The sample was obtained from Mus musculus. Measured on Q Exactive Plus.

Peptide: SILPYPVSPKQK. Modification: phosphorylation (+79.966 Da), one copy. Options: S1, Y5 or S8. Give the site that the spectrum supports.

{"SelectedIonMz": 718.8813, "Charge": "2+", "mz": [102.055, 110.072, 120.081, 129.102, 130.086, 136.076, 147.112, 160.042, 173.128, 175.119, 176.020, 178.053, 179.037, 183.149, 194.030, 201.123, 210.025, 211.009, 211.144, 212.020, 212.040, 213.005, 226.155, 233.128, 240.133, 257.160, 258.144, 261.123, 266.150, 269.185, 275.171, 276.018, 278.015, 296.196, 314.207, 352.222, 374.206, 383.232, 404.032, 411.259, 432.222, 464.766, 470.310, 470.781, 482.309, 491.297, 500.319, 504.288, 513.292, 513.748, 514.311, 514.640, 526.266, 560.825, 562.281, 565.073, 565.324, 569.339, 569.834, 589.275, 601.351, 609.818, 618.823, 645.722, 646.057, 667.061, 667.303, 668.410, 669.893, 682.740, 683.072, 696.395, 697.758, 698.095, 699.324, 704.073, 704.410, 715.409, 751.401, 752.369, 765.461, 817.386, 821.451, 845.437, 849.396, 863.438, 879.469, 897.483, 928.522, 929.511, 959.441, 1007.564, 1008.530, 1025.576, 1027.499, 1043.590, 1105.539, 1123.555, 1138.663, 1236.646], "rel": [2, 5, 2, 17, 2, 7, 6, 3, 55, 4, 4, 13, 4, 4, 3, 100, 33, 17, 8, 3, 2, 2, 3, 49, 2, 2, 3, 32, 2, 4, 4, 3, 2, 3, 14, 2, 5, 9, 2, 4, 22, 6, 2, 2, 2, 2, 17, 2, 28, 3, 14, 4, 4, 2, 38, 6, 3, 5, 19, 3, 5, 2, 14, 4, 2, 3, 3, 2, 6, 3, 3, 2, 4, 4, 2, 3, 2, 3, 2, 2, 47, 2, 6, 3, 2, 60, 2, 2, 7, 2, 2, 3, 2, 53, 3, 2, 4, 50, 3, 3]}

The answer is S8, corresponding to SILPYPVS[Phospho]PKQK. Looking at y7(2+) at 432.222 and y7 at 863.438, the match is with S8, not with Y5. What is seen for b2 at 201.123, y7 at 863.438 and y9 at 1123.555 fits S8 and does not fit S1.

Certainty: 99%
Peak labels: 147.112 [y1]; 275.171 [y2]; 500.319 [y4]; 863.438 [y7]; 432.222 [y7(2+)]; 1123.555 [y9]; 562.281 [y9(2+)]; 1236.646 [y10]; 618.823 [y10(2+)]; 201.123 [b2]; 314.207 [b3]; 411.259 [b4]; 129.102 [y1-18]; 130.086 [y1-17]; 257.160 [y2-18]; 258.144 [y2-17]; 482.309 [y4-18]; 569.339 [y5-98]; 668.410 [y6-98]; 765.461 [y7-98]; 383.232 [y7-98(2+)]; 928.522 [y8-98]; 464.766 [y8-98(2+)]; 1025.576 [y9-98]; 1105.539 [y9-18]; 513.292 [y9-98(2+)]; 1138.663 [y10-98]; 569.834 [y10-98(2+)]; 609.818 [y10-18(2+)]; 296.196 [b3-18]; 173.128 [a2]; 669.893 [parent-98(2+)]; 183.149 [LP-28 internal]; 211.144 [LP internal]; 226.155 [PK internal]; 233.128 [PY-28 internal]; 261.123 [PY internal]; 374.206 [LPY internal]; 589.275 [PVS[Phospho]PK internal]; 136.076 [imm. Y]; 929.511 [y8-98 13C]